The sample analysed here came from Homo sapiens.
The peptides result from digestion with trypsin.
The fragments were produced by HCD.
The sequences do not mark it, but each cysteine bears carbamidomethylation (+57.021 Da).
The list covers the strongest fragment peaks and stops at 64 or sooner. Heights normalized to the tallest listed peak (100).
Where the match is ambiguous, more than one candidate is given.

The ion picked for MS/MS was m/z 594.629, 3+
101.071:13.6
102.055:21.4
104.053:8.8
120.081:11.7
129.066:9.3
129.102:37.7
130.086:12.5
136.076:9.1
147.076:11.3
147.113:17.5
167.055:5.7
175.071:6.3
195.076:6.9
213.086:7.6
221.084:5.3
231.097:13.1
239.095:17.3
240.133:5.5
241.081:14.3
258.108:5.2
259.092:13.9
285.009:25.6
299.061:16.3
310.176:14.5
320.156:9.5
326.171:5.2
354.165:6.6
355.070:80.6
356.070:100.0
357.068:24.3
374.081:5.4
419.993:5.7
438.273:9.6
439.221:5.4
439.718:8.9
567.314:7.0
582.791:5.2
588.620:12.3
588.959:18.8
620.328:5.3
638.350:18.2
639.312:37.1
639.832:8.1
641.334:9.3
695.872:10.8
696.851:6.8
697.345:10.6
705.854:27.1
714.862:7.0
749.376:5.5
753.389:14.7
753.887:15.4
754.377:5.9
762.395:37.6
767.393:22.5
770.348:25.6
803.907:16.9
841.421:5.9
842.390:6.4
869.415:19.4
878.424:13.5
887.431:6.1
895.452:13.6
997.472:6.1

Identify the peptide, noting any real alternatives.
EEIERMVQEAEKYK (99%)

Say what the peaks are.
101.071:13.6 imm(Q)
102.055:21.4 a1
104.053:8.8 imm(M)
120.081:11.7 ?
129.066:9.3 ?
129.102:37.7 y1-H2O
130.086:12.5 y1-NH3
136.076:9.1 imm(Y)
147.076:11.3 y2-NH3^2
147.113:17.5 y1
167.055:5.7 ?
175.071:6.3 ?
195.076:6.9 ?
213.086:7.6 ?
221.084:5.3 ?
231.097:13.1 a2
239.095:17.3 ?
240.133:5.5 ?
241.081:14.3 b2-H2O
258.108:5.2 QE internal
259.092:13.9 b2
285.009:25.6 ?
299.061:16.3 ?
310.176:14.5 y2
320.156:9.5 b5-H2O^2
326.171:5.2 ?
354.165:6.6 b3-H2O
355.070:80.6 ?
356.070:100.0 ?
357.068:24.3 ?
374.081:5.4 ?
419.993:5.7 ?
438.273:9.6 y3
439.221:5.4 y7-H2O^2
439.718:8.9 y7-NH3^2
567.314:7.0 y4
582.791:5.2 ?
588.620:12.3 prec-H2O^3
588.959:18.8 prec-NH3^3
620.328:5.3 ?
638.350:18.2 y5
639.312:37.1 b5-H2O
639.832:8.1 ?
641.334:9.3 y10^2
695.872:10.8 ?
696.851:6.8 y11-H2O^2
697.345:10.6 y11-NH3^2
705.854:27.1 y11^2
714.862:7.0 ?
749.376:5.5 y6-H2O
753.389:14.7 y12-H2O^2
753.887:15.4 y12-NH3^2
754.377:5.9 ?
762.395:37.6 y12^2
767.393:22.5 y6
770.348:25.6 b6-H2O
803.907:16.9 ?
841.421:5.9 ?
842.390:6.4 ?
869.415:19.4 b7-H2O
878.424:13.5 y7-NH3
887.431:6.1 b7
895.452:13.6 y7
997.472:6.1 b8-H2O

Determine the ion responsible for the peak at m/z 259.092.
Identity of m/z 259.092: b2 - the first 2 residues (EE), charge 1+.